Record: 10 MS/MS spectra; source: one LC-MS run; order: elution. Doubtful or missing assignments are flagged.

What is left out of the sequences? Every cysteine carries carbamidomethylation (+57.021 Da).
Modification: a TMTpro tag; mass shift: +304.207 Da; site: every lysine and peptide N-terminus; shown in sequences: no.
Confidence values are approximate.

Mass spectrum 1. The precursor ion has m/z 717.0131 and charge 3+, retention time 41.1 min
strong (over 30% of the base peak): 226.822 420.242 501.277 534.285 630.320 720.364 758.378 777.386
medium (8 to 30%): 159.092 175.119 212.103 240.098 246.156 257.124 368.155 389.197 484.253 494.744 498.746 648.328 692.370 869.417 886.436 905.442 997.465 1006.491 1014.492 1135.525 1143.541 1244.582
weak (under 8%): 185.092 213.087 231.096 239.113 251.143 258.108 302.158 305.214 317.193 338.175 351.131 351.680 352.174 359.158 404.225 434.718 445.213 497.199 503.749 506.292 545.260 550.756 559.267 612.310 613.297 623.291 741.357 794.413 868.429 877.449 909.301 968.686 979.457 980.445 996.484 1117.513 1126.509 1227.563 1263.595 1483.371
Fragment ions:
mz,ion
175.119,y1 +R
246.156,y2 +A
317.193,y3 +A
404.225,y4 +S
501.277,y5 +P
251.143,y5^2
630.320,y6 +E
758.378,y7 +Q
886.436,y8 +Q
1014.492,y9 +Q
1143.541,y10 +E
1244.582,y11 +T
420.242,b1 +N(+0.98)
534.285,b2 +N
720.364,b3 +W
777.386,b4 +G
905.442,b5 +Q
1006.491,b6 +T
1135.525,b7 +E
1263.595,b8 +Q
484.253,y5-NH3
612.310,y6-H2O
613.297,y6-NH3
741.357,y7-NH3
868.429,y8-H2O
869.417,y8-NH3
434.718,y8-H2O^2
996.484,y9-H2O
997.465,y9-NH3
498.746,y9-H2O^2
1126.509,y10-NH3
1227.563,y11-NH3
1117.513,b7-H2O
506.292,a2
692.370,a3
877.449,a5
185.092,internal-PS
213.087,internal-TE-H2O
231.096,internal-TE
240.098,internal-EQ-H2O
257.124,internal-QQ
258.108,internal-EQ
359.158,internal-QTE
159.092,immonium W
305.214,intact tag
Peptide matches:
* N(+0.98)NWGQTEQQQEPSAAR, 98%
Calculated mass: 2148.0157 Da

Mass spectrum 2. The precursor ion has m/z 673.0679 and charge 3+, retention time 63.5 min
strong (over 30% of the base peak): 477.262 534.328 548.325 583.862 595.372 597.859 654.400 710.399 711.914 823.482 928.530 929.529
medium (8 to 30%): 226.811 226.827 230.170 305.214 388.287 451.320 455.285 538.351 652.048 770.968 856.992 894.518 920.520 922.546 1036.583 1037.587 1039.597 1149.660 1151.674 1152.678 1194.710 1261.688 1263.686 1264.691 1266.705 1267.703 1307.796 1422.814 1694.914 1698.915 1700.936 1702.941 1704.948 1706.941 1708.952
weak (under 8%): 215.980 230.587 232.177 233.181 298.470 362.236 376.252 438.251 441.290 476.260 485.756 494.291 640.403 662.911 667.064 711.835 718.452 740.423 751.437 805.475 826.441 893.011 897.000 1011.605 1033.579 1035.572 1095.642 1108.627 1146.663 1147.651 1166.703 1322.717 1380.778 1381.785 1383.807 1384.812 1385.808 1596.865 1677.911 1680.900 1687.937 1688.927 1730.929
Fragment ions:
mz,ion
451.320,y1 +K
538.351,y2 +S
595.372,y3 +G
710.399,y4 +N(+0.98)
823.482,y5 +L
922.546,y6 +V
1108.627,y7 +W
770.968,y8^2 +K
362.236,b1 +G
477.262,b2 +D
455.285,b3^2 +K
1095.642,b4 +W
548.325,b4^2
1194.710,b5 +V
597.859,b5^2
1307.796,b6 +L
654.400,b6^2
1422.814,b7 +N(+0.98)
711.914,b7^2
740.423,b8^2 +G
805.475,y5-H2O
667.064,prec-H2O^3
718.452,internal-KWV
305.214,intact tag
Peptide matches:
* GDKWVLN(+0.98)GSK, 99%
Calculated mass: 2016.1826 Da

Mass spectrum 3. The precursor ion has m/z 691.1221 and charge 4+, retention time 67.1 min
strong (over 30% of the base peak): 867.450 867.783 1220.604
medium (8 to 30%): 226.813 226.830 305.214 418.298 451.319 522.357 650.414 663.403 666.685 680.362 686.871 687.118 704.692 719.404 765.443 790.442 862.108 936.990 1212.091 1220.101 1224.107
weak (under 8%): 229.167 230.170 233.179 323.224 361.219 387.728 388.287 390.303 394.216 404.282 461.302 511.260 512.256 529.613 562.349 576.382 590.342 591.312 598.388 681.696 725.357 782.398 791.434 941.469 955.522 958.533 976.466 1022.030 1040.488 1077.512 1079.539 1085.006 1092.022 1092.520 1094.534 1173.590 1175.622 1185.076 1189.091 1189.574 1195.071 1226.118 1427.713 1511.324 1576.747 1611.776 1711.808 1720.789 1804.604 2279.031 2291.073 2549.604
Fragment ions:
mz,ion
451.319,y1 +K
522.357,y2 +A
650.414,y3 +Q
765.443,y4 +D
529.613,y8^3
591.312,y10^3 +GQ
936.990,y11^2 +T
1022.030,y13^2 +AV
681.696,y13^3
418.298,b1 +L
719.404,b3 +WD
790.442,b4 +A
725.357,b10^2
704.692,b13^3 +KDD
390.303,a1
576.382,a2
686.871,prec-NH3^4
305.214,intact tag
687.118,prec-NH3^4 iso1
Peptide matches:
* LWDAVTGQHDKDDQAK and a sodium ion in place of a proton (+21.982 Da), position not fixed by the fragments, 90%

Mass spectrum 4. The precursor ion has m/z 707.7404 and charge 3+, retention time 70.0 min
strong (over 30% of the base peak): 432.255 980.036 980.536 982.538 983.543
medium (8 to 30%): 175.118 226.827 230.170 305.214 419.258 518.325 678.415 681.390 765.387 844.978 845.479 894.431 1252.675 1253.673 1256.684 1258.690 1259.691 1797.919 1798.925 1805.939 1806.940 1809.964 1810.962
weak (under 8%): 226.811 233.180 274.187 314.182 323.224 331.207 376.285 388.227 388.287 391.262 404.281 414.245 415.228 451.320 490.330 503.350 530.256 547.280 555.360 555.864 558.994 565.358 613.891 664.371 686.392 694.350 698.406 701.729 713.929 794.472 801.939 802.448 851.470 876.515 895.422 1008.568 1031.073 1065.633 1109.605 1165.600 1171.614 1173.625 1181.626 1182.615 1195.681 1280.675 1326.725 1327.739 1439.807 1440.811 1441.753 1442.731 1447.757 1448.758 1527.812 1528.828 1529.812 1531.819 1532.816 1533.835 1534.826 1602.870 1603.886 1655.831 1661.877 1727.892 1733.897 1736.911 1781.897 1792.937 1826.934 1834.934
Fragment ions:
mz,ion
175.118,y1 +R
274.187,y2 +V
331.207,y3 +G
432.255,y4 +T
547.280,y5 +D
694.350,y6 +F
765.387,y7 +A
894.431,y8 +E
1326.725,y9 +K
1439.807,y10 +I
1602.870,y11 +Y
801.939,y11^2
851.470,y12^2 +V
419.258,b1 +N
518.325,b2 +V
681.390,b3 +Y
794.472,b4 +I
613.891,b5^2 +K
678.415,b6^2 +E
713.929,b7^2 +A
844.978,b9^2 +FD
314.182,y3-NH3
414.245,y4-H2O
415.228,y4-NH3
530.256,y5-NH3
664.371,b3-NH3
391.262,a1
490.330,a2
701.729,prec-NH3^3
305.214,intact tag
845.479,b9^2 iso1
1327.739,y9 iso1
1440.811,y10 iso1
1603.886,y11 iso1
Peptide matches:
* NVYIKEAFDTGVR via the M+1 peak, 99%
Calculated mass: 2119.1923 Da

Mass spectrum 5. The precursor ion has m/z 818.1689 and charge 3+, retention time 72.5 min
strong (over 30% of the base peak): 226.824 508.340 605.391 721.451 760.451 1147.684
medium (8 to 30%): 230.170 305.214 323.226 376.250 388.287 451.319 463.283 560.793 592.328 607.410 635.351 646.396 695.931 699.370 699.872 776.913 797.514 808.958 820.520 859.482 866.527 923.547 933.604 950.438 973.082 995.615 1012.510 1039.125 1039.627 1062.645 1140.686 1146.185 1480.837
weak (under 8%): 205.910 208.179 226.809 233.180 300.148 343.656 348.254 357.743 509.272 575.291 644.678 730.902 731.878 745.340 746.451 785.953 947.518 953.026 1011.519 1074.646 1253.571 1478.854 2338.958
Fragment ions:
mz,ion
451.319,y1 +K
508.340,y2 +G
607.410,y3 +V
721.451,y4 +N
820.520,y5 +V
933.604,y6 +I
1062.645,y7 +E
797.514,y9^2 +KV
995.615,y13^2
1039.125,y14^2 +S
376.250,b1 +A
463.283,b2 +S
859.482,b6
646.396,b7^2 +K
695.931,b8^2 +V
760.451,b9^2 +E
866.527,b11^2 +IV
923.547,b12^2 +N
973.082,b13^2 +V
348.254,a1
305.214,intact tag
1039.627,y14^2 iso1
Peptide matches:
* ASPALDKVEIVNVGK, 70%
* ASPALDKVELVNVGK, 30%

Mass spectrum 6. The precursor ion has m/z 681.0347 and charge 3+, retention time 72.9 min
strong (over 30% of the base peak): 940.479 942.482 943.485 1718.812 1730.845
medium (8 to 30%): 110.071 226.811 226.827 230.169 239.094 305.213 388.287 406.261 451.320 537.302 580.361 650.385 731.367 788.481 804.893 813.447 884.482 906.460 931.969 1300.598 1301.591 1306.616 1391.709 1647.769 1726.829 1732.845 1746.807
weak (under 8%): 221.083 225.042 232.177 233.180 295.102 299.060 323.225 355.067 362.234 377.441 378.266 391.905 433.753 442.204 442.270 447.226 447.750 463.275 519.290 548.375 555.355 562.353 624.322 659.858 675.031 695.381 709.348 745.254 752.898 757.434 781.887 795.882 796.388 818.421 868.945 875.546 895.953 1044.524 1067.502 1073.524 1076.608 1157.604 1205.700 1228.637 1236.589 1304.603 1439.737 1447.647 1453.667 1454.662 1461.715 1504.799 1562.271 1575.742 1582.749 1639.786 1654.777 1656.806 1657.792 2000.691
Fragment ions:
mz,ion
451.320,y1 +K
580.361,y2 +E
1044.524,y7
1157.604,y8 +I
1228.637,y9 +A
1391.709,y10 +Y
1504.799,y11 +L
752.898,y11^2
818.421,y12^2 +M
406.261,b1 +T
537.302,b2 +M
650.385,b3 +L
813.447,b4 +Y
884.482,b5 +A
1461.715,b11
562.353,y2-H2O
519.290,b2-H2O
378.266,a1
675.031,prec-H2O^3
305.213,intact tag
Peptide matches:
* TMLYAINGGVDEK plus a sodium ion in place of a proton (+21.982 Da), site not determined, 90%

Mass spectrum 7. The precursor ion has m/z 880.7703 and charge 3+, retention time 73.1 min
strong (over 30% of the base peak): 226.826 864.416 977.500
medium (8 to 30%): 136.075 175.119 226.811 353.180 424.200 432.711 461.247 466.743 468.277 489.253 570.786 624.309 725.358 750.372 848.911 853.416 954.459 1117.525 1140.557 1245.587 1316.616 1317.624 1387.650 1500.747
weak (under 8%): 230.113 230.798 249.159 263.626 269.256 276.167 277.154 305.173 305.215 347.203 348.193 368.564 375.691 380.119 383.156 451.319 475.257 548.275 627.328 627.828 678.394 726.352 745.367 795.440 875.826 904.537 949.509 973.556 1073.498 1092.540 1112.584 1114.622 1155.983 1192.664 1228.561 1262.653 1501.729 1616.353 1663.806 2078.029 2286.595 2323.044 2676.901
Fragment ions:
mz,ion
175.119,y1 +R
276.167,y2 +T
347.203,y3 +A
461.247,y4 +N
624.309,y5 +Y
725.358,y6 +T
853.416,y7 +Q
954.459,y8 +T
1117.525,y9 +Y
1245.587,y10 +Q
1316.616,y11 +A
1387.650,y12 +A
1500.747,y13 +L
1663.806,y14 +Y
468.277,b1 +Y
750.372,b4 +D(-18.01)AN
864.416,b5 +N
977.500,b6 +I
1140.557,b7 +Y
1228.561,y10-NH3
949.509,a6
230.113,internal-TQ
249.159,internal-IY-CO
277.154,internal-IY
348.193,internal-YLA
136.075,immonium Y
305.215,intact tag
1317.624,y11 iso1
Peptide matches:
* YD(-18.01)ANNIYLAAQYTQTYNATR, 85%
Calculated mass: 2639.2941 Da

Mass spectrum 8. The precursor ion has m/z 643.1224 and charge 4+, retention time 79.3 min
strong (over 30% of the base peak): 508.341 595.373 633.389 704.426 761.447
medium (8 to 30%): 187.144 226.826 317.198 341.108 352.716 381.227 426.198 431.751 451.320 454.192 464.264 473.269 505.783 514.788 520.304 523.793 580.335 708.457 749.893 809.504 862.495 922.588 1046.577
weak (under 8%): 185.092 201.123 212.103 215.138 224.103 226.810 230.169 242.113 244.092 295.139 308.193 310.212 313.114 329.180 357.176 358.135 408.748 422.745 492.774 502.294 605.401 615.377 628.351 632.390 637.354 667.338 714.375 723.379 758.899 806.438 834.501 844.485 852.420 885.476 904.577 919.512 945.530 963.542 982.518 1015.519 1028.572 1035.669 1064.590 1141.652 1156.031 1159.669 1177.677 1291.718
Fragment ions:
mz,ion
451.320,y1 +K
508.341,y2 +G
595.373,y3 +S
708.457,y4 +L
809.504,y5 +T
922.588,y6 +L
1035.669,y7 +I
520.304,b3 +GGT
633.389,b4 +L
704.426,b5 +A
761.447,b6 +G
862.495,b7 +T
963.542,b8 +T
1064.590,b9 +T
1177.677,b10 +L
1291.718,b11 +N
904.577,y6-H2O
502.294,b3-H2O
615.377,b4-H2O
844.485,b7-H2O
945.530,b8-H2O
1046.577,b9-H2O
1159.669,b10-H2O
834.501,a7
187.144,internal-TL-CO
201.123,internal-LS
215.138,internal-TL
244.092,internal-N(+0.98)GA
329.180,internal-TLN
357.176,internal-N(+0.98)GAI
358.135,internal-NN(+0.98)GA
Peptide matches:
* GGTLAGTTTLNN(+0.98)GAILTLSGK, 85%
Calculated mass: 2568.4620 Da

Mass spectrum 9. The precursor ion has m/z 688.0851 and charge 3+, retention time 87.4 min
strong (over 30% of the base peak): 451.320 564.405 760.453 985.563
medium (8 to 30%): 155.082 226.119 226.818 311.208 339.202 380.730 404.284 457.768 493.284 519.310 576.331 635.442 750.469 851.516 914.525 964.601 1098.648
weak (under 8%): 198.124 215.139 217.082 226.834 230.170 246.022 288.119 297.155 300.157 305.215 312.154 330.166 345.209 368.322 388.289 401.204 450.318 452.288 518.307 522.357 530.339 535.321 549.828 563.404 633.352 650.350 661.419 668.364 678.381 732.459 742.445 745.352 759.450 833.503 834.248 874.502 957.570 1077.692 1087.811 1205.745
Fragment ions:
mz,ion
451.320,y1 +K
564.405,y2 +L
635.442,y3 +A
750.469,y4 +D
851.516,y5 +T
964.601,y6 +L
1077.692,y7 +I
1205.745,y9 +GA
404.284,b1 +V
519.310,b2 +N(+0.98)
576.331,b3 +G
760.453,b5 +IA
914.525,b7 +PG
985.563,b8 +A
1098.648,b9 +I
732.459,y4-H2O
833.503,y5-H2O
530.339,y7-H2O^2
742.445,b5-H2O
957.570,a8
155.082,internal-PG
215.139,internal-LT
217.082,internal-TD
226.119,internal-APG
288.119,internal-TDA
297.155,internal-APGA
300.157,internal-DAL
312.154,internal-LTD-H2O
330.166,internal-LTD
339.202,internal-GIAP
401.204,internal-LTDA
452.288,internal-PGAIL
305.215,intact tag
Peptide matches:
* VN(+0.98)GIAPGAILTDALK, 99%
Calculated mass: 2061.2331 Da

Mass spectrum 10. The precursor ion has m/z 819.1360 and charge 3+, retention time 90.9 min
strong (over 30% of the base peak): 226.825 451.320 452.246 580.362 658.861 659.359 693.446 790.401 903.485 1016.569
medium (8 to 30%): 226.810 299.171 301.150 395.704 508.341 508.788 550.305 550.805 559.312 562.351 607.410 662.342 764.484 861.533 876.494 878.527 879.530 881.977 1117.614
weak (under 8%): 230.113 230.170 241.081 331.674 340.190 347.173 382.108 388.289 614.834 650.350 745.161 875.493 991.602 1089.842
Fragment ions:
mz,ion
451.320,y1 +K
580.362,y2 +E
693.446,y3 +I
764.484,y4 +A
878.527,y5 +N
991.602,y6 +L
662.342,b3 +NQD
790.401,b4 +Q
903.485,b5 +L
1016.569,b6 +I
1117.614,b7 +T
562.351,y2-H2O
875.493,a5
230.113,internal-TQ
299.171,internal-LNA
301.150,internal-TQA
347.173,internal-QAF
876.494,a5 iso1
879.530,y5 iso1
Peptide matches:
* NQDQLITQAFLNAIEK via the M+1 peak, 99%
Calculated mass: 2453.3775 Da

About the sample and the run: The proteins had been digested by trypsin. MS/MS acquired on Orbitrap Fusion Lumos.